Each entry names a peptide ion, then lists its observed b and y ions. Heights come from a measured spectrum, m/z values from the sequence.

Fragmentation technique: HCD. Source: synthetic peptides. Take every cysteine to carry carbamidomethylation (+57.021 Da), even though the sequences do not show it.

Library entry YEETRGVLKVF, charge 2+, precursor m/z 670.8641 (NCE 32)
Mz: 166.086 | abundance: 100 | assignment: y1
Mz: 265.155 | abundance: 200 | assignment: y2
Mz: 293.113 | abundance: 130 | assignment: b2
Mz: 393.250 | abundance: 70 | assignment: y3
Mz: 418.201 | abundance: 20 | assignment: b7^2
Mz: 422.156 | abundance: 20 | assignment: b3
Mz: 474.743 | abundance: 20 | assignment: b8^2
Mz: 506.334 | abundance: 10 | assignment: y4
Mz: 524.811 | abundance: 30 | assignment: y9^2
Mz: 538.790 | abundance: 130 | assignment: b9^2
Mz: 588.325 | abundance: 1000 | assignment: b10^2
Mz: 679.305 | abundance: 30 | assignment: b5
Mz: 736.326 | abundance: 30 | assignment: b6
Mz: 835.394 | abundance: 300 | assignment: b7
Mz: 948.479 | abundance: 820 | assignment: b8
Mz: 1048.615 | abundance: 60 | assignment: y9
Mz: 1076.573 | abundance: 510 | assignment: b9
Mz: 1177.658 | abundance: 20 | assignment: y10

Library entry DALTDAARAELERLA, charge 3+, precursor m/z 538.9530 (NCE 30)
Mz: 187.071 | abundance: 160 | assignment: b2
Mz: 300.155 | abundance: 40 | assignment: b3
Mz: 359.240 | abundance: 10 | assignment: y3
Mz: 401.203 | abundance: 20 | assignment: b4
Mz: 479.277 | abundance: 10 | assignment: y8^2
Mz: 514.796 | abundance: 50 | assignment: y9^2
Mz: 550.315 | abundance: 190 | assignment: y10^2
Mz: 601.367 | abundance: 20 | assignment: y5
Mz: 607.828 | abundance: 380 | assignment: y11^2
Mz: 658.352 | abundance: 1000 | assignment: y12^2
Mz: 714.894 | abundance: 480 | assignment: y13^2
Mz: 750.412 | abundance: 20 | assignment: y14^2

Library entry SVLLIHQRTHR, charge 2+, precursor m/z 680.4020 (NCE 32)
Mz: 175.119 | abundance: 1000 | assignment: y1
Mz: 187.108 | abundance: 260 | assignment: b2
Mz: 300.192 | abundance: 600 | assignment: b3
Mz: 312.178 | abundance: 140 | assignment: y2
Mz: 413.226 | abundance: 90 | assignment: y3
Mz: 413.276 | abundance: 300 | assignment: b4
Mz: 417.726 | abundance: 80 | assignment: y6^2
Mz: 474.268 | abundance: 60 | assignment: y7^2
Mz: 530.810 | abundance: 70 | assignment: y8^2
Mz: 587.352 | abundance: 150 | assignment: y9^2
Mz: 663.419 | abundance: 60 | assignment: b6
Mz: 697.385 | abundance: 80 | assignment: y5
Mz: 834.444 | abundance: 190 | assignment: y6
Mz: 1048.626 | abundance: 90 | assignment: b9
Mz: 1185.685 | abundance: 620 | assignment: b10